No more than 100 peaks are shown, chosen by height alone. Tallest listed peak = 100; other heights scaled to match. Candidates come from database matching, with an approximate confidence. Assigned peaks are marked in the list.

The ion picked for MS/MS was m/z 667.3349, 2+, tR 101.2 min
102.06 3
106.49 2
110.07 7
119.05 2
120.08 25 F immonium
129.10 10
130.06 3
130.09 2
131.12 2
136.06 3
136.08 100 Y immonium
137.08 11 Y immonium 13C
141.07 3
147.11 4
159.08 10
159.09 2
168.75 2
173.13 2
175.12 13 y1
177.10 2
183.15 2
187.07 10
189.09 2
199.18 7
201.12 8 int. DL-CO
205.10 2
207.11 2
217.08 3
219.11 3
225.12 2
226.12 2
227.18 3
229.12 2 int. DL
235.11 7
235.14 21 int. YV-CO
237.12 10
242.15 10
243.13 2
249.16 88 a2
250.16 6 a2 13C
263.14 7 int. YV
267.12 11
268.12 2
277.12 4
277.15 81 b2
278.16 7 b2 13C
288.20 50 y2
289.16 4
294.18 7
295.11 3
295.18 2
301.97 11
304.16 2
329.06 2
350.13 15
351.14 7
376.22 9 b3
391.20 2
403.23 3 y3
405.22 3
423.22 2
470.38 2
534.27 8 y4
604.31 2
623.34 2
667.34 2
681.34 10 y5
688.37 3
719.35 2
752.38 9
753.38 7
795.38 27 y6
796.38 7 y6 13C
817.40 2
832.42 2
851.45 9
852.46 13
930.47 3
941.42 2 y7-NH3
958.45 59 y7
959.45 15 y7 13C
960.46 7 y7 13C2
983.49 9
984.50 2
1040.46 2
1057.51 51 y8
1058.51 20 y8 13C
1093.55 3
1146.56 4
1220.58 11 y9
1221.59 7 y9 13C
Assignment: IYVYNFMDLR
Confidence: 99%
Modified residues: none; Calculated monoisotopic mass: 1332.6536 Da; Precursor error: +1.2 ppm; Explained intensity: 70%; Cleavages seen: 9 of 9; Order not fixed by the main ion series: none
Likely also present: GEYMVESLEFK, 2+, precursor 666.31. Ions: 147.11 y1; 187.07 b2; 294.18 y2; 350.13 b3; 623.34 y5; 752.38 y6; 851.45 y7

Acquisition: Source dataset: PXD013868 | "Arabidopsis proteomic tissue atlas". Sample source (organism): Arabidopsis thaliana. Experimental condition: strain: Columbia-0; genotype: wild type. Digestion of the proteins employed trypsin. The peptide ions were fragmented by HCD; the mass spectrometer was Q Exactive HF.